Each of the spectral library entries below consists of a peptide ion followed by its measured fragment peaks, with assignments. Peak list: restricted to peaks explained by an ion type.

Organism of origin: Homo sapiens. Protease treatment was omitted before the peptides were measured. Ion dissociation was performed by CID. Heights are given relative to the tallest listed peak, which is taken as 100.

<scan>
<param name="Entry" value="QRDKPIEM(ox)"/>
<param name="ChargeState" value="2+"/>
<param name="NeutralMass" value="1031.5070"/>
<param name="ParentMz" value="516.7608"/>
<MZ>277.085 295.095 400.193 425.232 425.727 434.237 484.761 528.290 633.326 721.402 738.428 867.468</MZ>
<RelativeIntensity>17.2 7.5 8.7 27.4 18.4 12.1 100.0 13.2 8.5 8.0 25.9 16.2</RelativeIntensity>
<label>"y2-H2O" "y2" "b3" "b7-H2O 2+" "b7-NH3 2+" "b7 2+" "precursor-CH4SO 2+" "b4" "y5" "b6-NH3" "b6" "b7"</label>
</scan>
P(correct): 0.99

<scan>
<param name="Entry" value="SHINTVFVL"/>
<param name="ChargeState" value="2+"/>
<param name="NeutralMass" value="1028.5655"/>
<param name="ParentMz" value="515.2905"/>
<MZ>219.149 231.170 247.144 378.238 400.208 440.737 441.231 449.742 553.273 634.330 652.341 799.410 898.479</MZ>
<RelativeIntensity>2.1 8.4 4.1 12.1 6.6 29.0 30.5 100.0 1.8 2.0 20.6 35.9 24.9</RelativeIntensity>
<label>"int. VF-CO" "y2" "int. VF" "y3" "b7 2+" "b8-H2O 2+" "b8-NH3 2+" "b8 2+" "b5" "b6-H2O" "b6" "b7" "b8"</label>
</scan>
P(correct): 0.99